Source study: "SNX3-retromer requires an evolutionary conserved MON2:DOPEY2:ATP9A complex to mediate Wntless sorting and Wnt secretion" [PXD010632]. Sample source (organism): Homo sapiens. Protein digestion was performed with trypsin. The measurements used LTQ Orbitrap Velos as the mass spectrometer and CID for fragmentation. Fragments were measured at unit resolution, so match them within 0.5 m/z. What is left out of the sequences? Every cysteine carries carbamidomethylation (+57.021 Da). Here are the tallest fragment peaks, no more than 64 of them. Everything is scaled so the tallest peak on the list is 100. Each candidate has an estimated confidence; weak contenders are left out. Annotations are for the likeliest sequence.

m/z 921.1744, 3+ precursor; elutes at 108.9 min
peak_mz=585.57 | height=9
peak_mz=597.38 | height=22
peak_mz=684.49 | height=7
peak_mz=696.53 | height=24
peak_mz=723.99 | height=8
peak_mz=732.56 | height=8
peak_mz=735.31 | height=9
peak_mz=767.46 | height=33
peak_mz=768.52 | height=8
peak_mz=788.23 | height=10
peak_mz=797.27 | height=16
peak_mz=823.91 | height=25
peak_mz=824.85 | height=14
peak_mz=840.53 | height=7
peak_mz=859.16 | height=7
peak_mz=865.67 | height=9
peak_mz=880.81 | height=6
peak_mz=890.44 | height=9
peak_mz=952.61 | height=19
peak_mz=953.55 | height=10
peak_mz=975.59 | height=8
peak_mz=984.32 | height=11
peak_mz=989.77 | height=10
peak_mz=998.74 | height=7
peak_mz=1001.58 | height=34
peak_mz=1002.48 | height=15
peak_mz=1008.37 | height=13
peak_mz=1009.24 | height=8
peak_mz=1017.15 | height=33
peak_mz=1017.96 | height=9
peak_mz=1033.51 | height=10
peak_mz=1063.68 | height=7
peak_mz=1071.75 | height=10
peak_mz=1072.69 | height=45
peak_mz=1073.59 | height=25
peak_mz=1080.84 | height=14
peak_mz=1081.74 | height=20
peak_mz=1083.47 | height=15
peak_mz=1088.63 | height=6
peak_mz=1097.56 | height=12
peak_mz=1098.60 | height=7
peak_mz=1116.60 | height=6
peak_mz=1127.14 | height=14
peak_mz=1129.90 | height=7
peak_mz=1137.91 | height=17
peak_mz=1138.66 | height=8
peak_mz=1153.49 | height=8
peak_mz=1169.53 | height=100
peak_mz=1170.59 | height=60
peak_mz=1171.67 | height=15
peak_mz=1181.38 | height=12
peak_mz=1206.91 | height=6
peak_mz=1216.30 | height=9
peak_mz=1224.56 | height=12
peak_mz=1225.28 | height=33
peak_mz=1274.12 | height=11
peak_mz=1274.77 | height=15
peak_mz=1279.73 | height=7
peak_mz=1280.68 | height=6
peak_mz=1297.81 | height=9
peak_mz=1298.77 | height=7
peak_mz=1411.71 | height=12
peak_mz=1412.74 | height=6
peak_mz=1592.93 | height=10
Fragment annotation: 597.38 [y6], 696.53 [y7 +V], 767.46 [y8 +A], 1001.58 [y10 +SF], 1072.69 [y11 +A], 1169.53 [y12 +P], 585.57 [y12++], 1297.81 [y13 +Q], 1411.71 [y14 +N], 823.91 [y16++ +K(+8)V], 952.61 [y19++ +SGL], 1017.15 [y20++ +E], 1137.91 [y22++ +LQ], 1181.38 [y23++ +S], 1224.56 [y24++ +S], 1274.12 [y25++ +V], 1592.93 [b15], 797.27 [b15++], 1033.51 [b20++], 1083.47 [b21++ +V], 1279.73 [y13-H2O], 840.53 [b8-H2O], 1097.56 [b11-H2O], 723.99 [b14-H2O++], 768.52 [y8 iso1], 1073.59 [y11 iso1], 1170.59 [y12 iso1], 1298.77 [y13 iso1], 1412.74 [y14 iso1]
Suggested sequence: LTVSSLQESGLK(+8)VNQPASFAVSLNGAK(+8)
Reliability: 0.99
Elemental formula: C108[13C]12H201N29[15N]4O40
Bonds covered: 15 of 26
Source protein: Filamin-A (FLNA, P21333)
Protein positions: 2335-2361
Protein's organism: Homo sapiens
Measured neutral mass: 2760.501 Da